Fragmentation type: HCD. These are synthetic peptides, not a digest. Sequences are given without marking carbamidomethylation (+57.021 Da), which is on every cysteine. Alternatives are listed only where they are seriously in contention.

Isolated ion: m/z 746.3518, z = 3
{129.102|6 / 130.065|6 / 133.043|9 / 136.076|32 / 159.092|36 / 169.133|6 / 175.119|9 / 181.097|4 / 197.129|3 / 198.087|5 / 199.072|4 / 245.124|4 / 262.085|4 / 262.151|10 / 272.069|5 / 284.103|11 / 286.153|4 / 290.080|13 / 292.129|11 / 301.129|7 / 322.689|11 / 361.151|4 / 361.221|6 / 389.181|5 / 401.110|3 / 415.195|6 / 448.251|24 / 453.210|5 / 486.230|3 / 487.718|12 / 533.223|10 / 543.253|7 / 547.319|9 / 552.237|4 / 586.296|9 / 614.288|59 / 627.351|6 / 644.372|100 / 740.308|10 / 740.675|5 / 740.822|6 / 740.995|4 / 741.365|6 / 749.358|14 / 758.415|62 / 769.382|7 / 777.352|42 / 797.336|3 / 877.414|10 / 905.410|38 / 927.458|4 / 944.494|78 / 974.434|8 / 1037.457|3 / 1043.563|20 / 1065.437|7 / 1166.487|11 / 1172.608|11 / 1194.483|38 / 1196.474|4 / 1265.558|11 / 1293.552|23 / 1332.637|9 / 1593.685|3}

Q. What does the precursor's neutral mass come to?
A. The calculation (m/z − 1.00728) × 3 returns 2236.034 Da.

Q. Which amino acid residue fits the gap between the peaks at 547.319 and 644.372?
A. A difference of 97.053 is observed; it matches proline (P), residue mass 97.053.

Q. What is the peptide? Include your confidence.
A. REEAGAYQCEVWNPVSVSR
Confidence in the match: secure

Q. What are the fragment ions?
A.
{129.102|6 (?) / 130.065|6 (?) / 133.043|9 (imm C(cam)) / 136.076|32 (imm Y) / 159.092|36 (imm W) / 169.133|6 (internal PV-CO) / 175.119|9 (y(1)) / 181.097|4 (?) / 197.129|3 (internal PV) / 198.087|5 (?) / 199.072|4 (?) / 245.124|4 (y(2)-NH3) / 262.085|4 (internal CE-CO) / 262.151|10 (y(2)) / 272.069|5 (internal CE-H2O) / 284.103|11 (?) / 286.153|4 (b(2)) / 290.080|13 (internal CE) / 292.129|11 (internal YQ) / 301.129|7 (internal WN) / 322.689|11 (y(6)²⁺) / 361.151|4 (?) / 361.221|6 (y(3)) / 389.181|5 (b(7)²⁺) / 401.110|3 (?) / 415.195|6 (b(3)) / 448.251|24 (y(4)) / 453.210|5 (b(8)²⁺) / 486.230|3 (b(4)) / 487.718|12 (?) / 533.223|10 (b(9)²⁺) / 543.253|7 (b(5)) / 547.319|9 (y(5)) / 552.237|4 (?) / 586.296|9 (a(6)) / 614.288|59 (b(6)) / 627.351|6 (y(6)-NH3) / 644.372|100 (y(6)) / 740.308|10 (?) / 740.675|5 (p-NH3³⁺) / 740.822|6 (?) / 740.995|4 (?) / 741.365|6 (?) / 749.358|14 (a(7)) / 758.415|62 (y(7)) / 769.382|7 (?) / 777.352|42 (b(7)) / 797.336|3 (b(13)²⁺) / 877.414|10 (a(8)) / 905.410|38 (b(8)) / 927.458|4 (?) / 944.494|78 (y(8)) / 974.434|8 (?) / 1037.457|3 (?) / 1043.563|20 (y(9)) / 1065.437|7 (b(9)) / 1166.487|11 (a(10)) / 1172.608|11 (y(10)) / 1194.483|38 (b(10)) / 1196.474|4 (?) / 1265.558|11 (a(11)) / 1293.552|23 (b(11)) / 1332.637|9 (y(11)) / 1593.685|3 (b(13))}

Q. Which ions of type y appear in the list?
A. y1, y2, y3, y4, y5, y6, y7, y8, y9, y10 and y11.

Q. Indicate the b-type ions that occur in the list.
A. b2, b3, b4, b5, b6, b7, b8, b9, b10, b11 and b13.